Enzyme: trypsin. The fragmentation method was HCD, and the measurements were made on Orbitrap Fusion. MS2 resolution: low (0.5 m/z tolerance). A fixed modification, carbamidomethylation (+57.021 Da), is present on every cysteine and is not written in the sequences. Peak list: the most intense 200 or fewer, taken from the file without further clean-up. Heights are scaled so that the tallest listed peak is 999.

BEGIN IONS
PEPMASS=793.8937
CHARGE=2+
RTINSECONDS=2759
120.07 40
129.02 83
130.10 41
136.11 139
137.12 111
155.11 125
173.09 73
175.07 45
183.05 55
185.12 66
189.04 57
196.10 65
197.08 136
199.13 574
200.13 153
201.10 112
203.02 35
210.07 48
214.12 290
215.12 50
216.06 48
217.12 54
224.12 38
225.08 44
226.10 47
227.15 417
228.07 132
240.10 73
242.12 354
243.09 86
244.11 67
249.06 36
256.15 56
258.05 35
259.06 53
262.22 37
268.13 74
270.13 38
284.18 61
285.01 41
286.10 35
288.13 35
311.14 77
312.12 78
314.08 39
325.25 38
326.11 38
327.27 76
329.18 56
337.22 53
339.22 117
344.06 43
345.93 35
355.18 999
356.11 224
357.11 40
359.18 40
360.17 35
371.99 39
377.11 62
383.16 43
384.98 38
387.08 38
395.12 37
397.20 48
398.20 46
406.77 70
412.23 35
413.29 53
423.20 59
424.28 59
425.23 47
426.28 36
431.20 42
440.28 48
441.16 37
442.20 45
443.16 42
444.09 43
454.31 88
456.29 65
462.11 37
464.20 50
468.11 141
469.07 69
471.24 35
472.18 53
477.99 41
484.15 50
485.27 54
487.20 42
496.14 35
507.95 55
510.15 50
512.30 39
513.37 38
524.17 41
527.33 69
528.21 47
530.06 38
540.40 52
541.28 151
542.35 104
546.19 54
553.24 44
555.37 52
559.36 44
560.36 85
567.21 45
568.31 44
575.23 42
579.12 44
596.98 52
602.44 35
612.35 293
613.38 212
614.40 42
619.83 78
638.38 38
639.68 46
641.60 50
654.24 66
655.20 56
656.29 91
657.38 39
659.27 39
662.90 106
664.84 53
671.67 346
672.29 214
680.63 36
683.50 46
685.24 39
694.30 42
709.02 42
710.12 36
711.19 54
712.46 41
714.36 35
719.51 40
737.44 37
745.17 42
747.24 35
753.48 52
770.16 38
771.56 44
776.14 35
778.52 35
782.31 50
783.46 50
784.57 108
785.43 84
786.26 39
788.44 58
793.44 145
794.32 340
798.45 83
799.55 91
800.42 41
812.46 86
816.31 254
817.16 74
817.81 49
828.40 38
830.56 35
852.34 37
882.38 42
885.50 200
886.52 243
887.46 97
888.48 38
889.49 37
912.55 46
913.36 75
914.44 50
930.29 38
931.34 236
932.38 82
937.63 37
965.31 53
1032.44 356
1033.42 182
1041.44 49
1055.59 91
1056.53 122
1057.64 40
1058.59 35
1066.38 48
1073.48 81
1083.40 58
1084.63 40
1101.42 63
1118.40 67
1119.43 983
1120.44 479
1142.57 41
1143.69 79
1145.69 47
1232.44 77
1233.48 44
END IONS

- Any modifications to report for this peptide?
  Yes, it carries a heavy SILAC label on K14.

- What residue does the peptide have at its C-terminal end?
  K (lysine).

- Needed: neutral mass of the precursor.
  1585.773 Da. Working: subtract the proton mass 1.00728 from the m/z, then multiply by 2.

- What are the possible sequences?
  1. LLQISTDCDSDALK(+8) (prob. 0.99)

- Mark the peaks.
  [(355.18, "b3"), (1119.43, "y10"), (199.13, "a2"), (1120.44, "y10 iso1"), (227.15, "b2"), (1032.44, "y9"), (816.31, "y7"), (931.34, "y8"), (356.11, "b3 iso1"), (1033.42, "y9 iso1"), (541.28, "y5"), (155.11, "y1"), (339.22, "y3"), (656.29, "y6 or b6"), (454.31, "y4"), (560.36, "y10²⁺"), (932.38, "y8 iso1"), (817.16, "y7 iso1"), (268.13, "y2"), (527.33, "a5"), (1101.42, "y10-H2O"), (337.22, "b3-H2O"), (555.37, "b5"), (440.28, "a4"), (638.38, "b6-H2O")]

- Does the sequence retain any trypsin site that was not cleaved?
  Missed sites: 0.

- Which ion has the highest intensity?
  You are looking at b3 at m/z 355.18, which corresponds to the first 3 residues (LLQ), charge 1+.

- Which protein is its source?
  Histidine biosynthesis trifunctional protein (HIS4, P00815), residues 206 to 219.